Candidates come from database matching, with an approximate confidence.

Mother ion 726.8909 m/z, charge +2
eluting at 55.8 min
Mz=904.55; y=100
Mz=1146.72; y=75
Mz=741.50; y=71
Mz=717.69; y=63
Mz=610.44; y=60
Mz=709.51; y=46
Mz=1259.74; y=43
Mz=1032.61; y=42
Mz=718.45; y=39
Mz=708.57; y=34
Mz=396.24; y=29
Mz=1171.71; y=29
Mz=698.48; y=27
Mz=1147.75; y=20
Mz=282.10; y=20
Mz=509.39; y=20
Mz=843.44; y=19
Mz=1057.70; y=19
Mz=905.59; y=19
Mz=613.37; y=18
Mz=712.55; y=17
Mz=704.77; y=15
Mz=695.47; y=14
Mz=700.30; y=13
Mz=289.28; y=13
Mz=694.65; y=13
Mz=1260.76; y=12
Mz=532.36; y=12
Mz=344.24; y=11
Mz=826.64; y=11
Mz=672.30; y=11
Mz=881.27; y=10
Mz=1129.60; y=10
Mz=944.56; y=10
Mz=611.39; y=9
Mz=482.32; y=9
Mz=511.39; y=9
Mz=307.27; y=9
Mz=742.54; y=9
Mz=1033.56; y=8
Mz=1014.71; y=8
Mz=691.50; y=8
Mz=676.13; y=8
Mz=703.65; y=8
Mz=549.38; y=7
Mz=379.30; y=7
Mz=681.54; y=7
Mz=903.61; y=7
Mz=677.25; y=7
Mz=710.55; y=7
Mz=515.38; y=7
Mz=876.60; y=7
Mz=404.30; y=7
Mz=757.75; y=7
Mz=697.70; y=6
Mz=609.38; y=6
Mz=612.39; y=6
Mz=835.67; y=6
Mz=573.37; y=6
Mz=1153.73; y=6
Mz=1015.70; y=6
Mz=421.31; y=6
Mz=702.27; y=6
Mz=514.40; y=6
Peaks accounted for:
396.24 y(3) +NPR[Label:13C(6)15N(4)]
509.39 y(4) +L
610.44 y(5) +T
741.50 y(6) +M
904.55 y(7) +Y
1032.61 y(8) +Q
1146.72 y(9) +N
1259.74 y(10) +L
698.48 y(11) 2+ +K[Label:13C(6)15N(2)]
307.27 b(3) +GK[Label:13C(6)15N(2)]L
421.31 b(4) +N
549.38 b(5) +Q
712.55 b(6) +Y
843.44 b(7) +M
944.56 b(8) +T
1057.70 b(9) +L
1171.71 b(10) +N
379.30 y(3)-NH3
1014.71 y(8)-H2O
1129.60 y(9)-NH3
289.28 b(3)-H2O
404.30 b(4)-NH3
532.36 b(5)-NH3
695.47 b(6)-NH3
1153.73 b(10)-H2O
717.69 parent-H2O 2+
611.39 y(5) M+1
742.54 y(6) M+1
905.59 y(7) M+1
1015.70 y(8)-H2O M+1
1033.56 y(8) M+1
1147.75 y(9) M+1
1260.76 y(10) M+1
Candidate peptides:
1. GK[Label:13C(6)15N(2)]LNQYMTLNPR[Label:13C(6)15N(4)]	99%
Mods: a heavy SILAC label on K2 and a heavy SILAC label on R12; Calculated monoisotopic mass: 1451.7674 Da; Error: -0.1 ppm; Explained intensity: 68%; Bonds covered: 10 of 11; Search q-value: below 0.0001; Source protein: Citrate synthase (citZ, A0A0H3K8Z0); Protein positions: 65-76; Species: Staphylococcus aureus; Measured neutral mass: 1451.767 Da; Residues the ladder does not order: P11-R12

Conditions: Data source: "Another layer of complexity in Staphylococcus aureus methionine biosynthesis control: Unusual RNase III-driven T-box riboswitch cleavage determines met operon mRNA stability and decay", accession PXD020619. Sample species: Staphylococcus aureus subsp. aureus str. Newman. The enzyme used for digestion was trypsin. Fragmentation method: CID. Fragment masses are of low resolution, good to about 0.5 m/z.